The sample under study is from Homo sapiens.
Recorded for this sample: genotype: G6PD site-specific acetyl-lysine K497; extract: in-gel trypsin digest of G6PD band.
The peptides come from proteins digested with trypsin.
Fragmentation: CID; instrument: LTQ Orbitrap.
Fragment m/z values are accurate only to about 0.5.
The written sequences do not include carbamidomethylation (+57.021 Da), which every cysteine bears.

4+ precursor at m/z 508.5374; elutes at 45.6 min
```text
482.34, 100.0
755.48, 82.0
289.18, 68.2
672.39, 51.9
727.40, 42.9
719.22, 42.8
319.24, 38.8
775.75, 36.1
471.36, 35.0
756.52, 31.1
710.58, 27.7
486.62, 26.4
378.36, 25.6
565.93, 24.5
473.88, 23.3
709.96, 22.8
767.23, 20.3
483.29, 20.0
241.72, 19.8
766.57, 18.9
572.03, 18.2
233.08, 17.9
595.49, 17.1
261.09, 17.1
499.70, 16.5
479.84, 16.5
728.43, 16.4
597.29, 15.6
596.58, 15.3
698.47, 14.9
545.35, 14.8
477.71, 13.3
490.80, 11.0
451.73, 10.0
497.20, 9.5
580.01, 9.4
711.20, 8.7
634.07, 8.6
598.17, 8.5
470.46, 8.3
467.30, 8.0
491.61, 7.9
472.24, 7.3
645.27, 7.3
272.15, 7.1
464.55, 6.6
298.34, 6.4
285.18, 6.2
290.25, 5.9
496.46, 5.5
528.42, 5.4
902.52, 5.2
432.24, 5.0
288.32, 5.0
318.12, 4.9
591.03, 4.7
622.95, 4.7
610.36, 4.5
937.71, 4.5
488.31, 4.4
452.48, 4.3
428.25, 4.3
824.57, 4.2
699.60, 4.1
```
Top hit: QIELEKPKPIPYIYGSR
Estimated confidence: secure
Next best: nothing close
Explained intensity: 34%
Specificity: one end was not made by the enzyme
Explained peaks: 319.24 = y3 | 482.34 = y4 | 241.72 = y4^2+ | 595.49 = y5 | 428.25 = y7^2+ | 597.29 = y10^2+ | 719.22 = b12^2+ | 479.84 = b12^3+ | 775.75 = b13^2+ | 572.03 = b14^3+ | 467.30 = b4-17 | 580.01 = b10-18^2+ | 473.88 = y12^3+ or b12-18^3+ | 709.96 = y12^2+ or b12-18^2+ | 483.29 = y4 M+1